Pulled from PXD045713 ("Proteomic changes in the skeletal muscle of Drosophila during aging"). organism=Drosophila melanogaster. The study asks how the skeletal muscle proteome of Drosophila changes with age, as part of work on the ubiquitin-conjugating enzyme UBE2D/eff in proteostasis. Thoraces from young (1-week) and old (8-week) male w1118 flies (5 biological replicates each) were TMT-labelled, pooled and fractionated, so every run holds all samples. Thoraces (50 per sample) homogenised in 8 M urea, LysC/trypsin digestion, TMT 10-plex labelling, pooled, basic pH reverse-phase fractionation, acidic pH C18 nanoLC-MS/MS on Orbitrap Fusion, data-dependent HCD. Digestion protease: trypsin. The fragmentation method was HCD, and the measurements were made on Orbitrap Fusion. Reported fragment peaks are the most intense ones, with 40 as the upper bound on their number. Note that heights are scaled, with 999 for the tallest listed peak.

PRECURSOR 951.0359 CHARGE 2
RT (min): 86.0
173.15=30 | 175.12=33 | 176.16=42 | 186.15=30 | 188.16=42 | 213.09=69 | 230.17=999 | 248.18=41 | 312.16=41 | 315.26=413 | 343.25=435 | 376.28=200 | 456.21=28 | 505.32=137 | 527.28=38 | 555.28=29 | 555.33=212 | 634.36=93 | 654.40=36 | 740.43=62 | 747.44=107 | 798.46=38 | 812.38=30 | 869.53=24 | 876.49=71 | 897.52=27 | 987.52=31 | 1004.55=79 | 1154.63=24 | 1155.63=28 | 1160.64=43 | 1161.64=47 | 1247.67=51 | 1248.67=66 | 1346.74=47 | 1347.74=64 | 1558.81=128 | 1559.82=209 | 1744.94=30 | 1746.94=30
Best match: [TMT6plex]-IPDVSGVQELEEK[TMT6plex] [99%]
Modifications: a TMT 6/10/11-plex tag on the N-terminus and a TMT 6/10/11-plex tag on K13 | Calculated monoisotopic mass: 1900.0559 Da | Share of listed intensity explained: 90% | Backbone bonds with an ion: 11 of 12 | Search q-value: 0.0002 | Observed mass: 1900.057 Da | Order not fixed by the main ion series: P2-D3
Fragment assignments: 213.09 internal PD | 230.17 tag ion | 312.16 internal PDV | 315.26 a1 | 343.25 b1 | 376.28 y1 | 456.21 internal PDVSG | 505.32 y2 | 555.28 internal PDVSGV | 555.33 b3 | 634.36 y3 | 654.40 b4 | 747.44 y4 | 798.46 b6 | 869.53 a7 | 876.49 y5 | 897.52 b7 | 987.52 y6-NH3 | 1004.55 y6 | 1154.63 b9 | 1155.63 b9 isotope | 1160.64 y8 | 1161.64 y8 isotope | 1247.67 y9 | 1248.67 y9 isotope | 1346.74 y10 | 1347.74 y10 isotope | 1558.81 y12 | 1559.82 y12 isotope